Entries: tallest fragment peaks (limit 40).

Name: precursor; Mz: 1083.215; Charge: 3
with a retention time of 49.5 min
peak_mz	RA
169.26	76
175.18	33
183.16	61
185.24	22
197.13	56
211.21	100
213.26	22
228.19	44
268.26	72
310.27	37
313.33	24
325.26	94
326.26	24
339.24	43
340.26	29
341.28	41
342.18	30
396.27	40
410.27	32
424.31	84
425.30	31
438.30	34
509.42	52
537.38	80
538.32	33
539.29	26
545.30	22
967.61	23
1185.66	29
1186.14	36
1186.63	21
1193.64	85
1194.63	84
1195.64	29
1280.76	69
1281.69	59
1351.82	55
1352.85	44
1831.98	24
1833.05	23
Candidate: IPVAGVIVEPIQAEGGDNHASPEFFQELQR
Assignment confidence: 90%
PTMs: none
Formula: C145H223N39O46
Calculated mass: 3246.6309 Da
Share of listed intensity explained: 47%
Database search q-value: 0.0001
Source protein: (S)-3-amino-2-methylpropionate transaminase (LOC408955, A0A7M7R6J8)
Position in protein: 287-316
Protein's organism: Apis mellifera
Precursor neutral mass: 3246.623 Da
Residues whose order the peaks leave open: I1-P2, A4-G5, I7-E9, P10-E14, G15-H19, P22-E23, F24-Q26, E27-Q29
Marked peaks: y(1) = 175.18 | a(2) = 183.16 | b(2) = 211.21 | b(3) = 310.27 | b(5) = 438.30 | a(6) = 509.42 | b(6) = 537.38 | b(6) isotope = 538.32 | y(4) = 545.30 | y(7) = 967.61 | y(21)^2+ = 1185.66 | y(9) = 1193.64 | y(10) = 1280.76 | y(10) isotope = 1281.69 | y(11) = 1351.82 | y(11) isotope = 1352.85 | y(16) = 1831.98 | y(16) isotope = 1833.05

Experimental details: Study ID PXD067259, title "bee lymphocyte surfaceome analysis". This one is from Apis mellifera. The study maps the cell surface proteome (surfaceome) of honey bee hemocytes to catalogue proteins that mediate immune cell interactions. Hemocytes were shaved with trypsin to release surface peptides, which were analysed by shotgun proteomics alongside transcriptomics. Conditions of this sample: material: hemocytes; extract: cell-surface tryptic shaving peptides. The protease here was trypsin. These are HCD spectra acquired on Orbitrap Exploris 240. The fragment scans are low resolution (about ±0.5 m/z).